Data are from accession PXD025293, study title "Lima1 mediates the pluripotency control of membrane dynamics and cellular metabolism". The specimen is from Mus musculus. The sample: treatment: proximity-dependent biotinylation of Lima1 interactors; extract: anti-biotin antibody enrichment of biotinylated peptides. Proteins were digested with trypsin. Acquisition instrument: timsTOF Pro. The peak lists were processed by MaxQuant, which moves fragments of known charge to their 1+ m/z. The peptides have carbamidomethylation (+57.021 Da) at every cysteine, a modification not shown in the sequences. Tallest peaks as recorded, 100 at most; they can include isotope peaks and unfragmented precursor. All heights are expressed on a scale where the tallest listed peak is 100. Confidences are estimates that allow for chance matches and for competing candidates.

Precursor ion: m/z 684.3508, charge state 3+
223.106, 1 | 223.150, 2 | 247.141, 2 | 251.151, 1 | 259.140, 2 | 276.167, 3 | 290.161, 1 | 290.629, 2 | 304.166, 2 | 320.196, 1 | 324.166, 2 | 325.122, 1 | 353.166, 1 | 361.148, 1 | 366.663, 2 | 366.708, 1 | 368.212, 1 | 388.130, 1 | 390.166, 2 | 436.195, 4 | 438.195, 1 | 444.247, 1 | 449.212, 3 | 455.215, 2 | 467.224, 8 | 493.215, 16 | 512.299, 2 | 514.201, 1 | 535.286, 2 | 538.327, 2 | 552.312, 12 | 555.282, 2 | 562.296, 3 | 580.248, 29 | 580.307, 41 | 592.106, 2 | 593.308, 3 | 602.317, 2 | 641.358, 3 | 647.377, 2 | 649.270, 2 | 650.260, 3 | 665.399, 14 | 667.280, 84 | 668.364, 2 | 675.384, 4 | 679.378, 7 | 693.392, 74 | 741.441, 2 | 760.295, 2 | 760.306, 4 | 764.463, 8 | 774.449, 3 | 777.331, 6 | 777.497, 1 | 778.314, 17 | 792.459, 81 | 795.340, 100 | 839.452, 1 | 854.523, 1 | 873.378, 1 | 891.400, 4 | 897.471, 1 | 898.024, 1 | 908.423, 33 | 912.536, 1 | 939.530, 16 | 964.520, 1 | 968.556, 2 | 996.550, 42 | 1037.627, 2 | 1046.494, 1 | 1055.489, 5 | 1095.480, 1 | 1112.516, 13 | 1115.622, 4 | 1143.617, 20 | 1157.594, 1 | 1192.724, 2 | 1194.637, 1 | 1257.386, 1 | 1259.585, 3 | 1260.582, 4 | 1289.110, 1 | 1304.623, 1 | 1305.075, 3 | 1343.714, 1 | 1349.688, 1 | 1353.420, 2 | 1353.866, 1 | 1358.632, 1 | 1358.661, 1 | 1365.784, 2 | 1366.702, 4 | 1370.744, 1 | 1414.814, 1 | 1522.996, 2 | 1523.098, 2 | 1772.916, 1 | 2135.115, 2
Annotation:
mz,ion
251.151,b2
259.140,y2-NH3
276.167,y2
290.629,y5++
304.166,int. VFG
436.195,y3
449.212,b4-H2O
467.224,b4
493.215,y4
552.312,a5
562.296,b5-H2O
580.248,y5
580.307,b5
649.270,y6-H2O
650.260,y6-NH3
665.399,a6
667.280,y6
675.384,b6-H2O
693.392,b6
764.463,a7
774.449,b7-H2O
777.331,y7-H2O
778.314,y7-NH3
792.459,b7
795.340,y7
891.400,y8-NH3
908.423,y8
939.530,b8
968.556,a9
996.550,b9
1055.489,y9
1095.480,y10-NH3
1112.516,y10
1115.622,a10
1143.617,b10
1259.585,y11
1260.582,y11 isotope
1358.661,y12
Call: HITDLLVFGFLQSSGCTR
Confidence: confident, 99%
Competing matches: n/a
Modified residues: only the fixed ones; Molecular formula: C91H143N25O27S; Theoretical neutral mass: 2050.0306 Da; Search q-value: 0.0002; Protein: BH3-interacting domain death agonist (Bid, P70444); Protein's organism: Mus musculus; Termini: one end was not made by the enzyme; Order taken from the database: H1-I2, T3-D4, T17-R18